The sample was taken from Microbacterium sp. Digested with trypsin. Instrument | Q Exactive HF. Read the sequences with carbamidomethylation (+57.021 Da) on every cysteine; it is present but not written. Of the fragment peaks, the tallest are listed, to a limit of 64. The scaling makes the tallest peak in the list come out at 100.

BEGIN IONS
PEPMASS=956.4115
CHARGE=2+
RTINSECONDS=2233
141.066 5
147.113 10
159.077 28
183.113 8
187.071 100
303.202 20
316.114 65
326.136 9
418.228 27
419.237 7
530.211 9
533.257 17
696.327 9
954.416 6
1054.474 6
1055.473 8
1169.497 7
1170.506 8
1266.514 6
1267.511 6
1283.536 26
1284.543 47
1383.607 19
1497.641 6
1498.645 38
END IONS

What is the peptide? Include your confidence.
GEEVDVNDTEQYDN[+0.9840]GVK
Match confidence: firm, 99%

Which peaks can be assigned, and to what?
y1 = 147.113, a2 = 159.077, b2 = 187.071, y3 = 303.202, b3 = 316.114, y4 = 418.228, b5 = 530.211, y5 = 533.257, y6 = 696.327, y9 = 1054.474, y9 isotope = 1055.473, y10 = 1169.497, y10 isotope = 1170.506, y11-NH3 = 1266.514, y11-NH3 isotope = 1267.511, y11 = 1283.536, y13 = 1497.641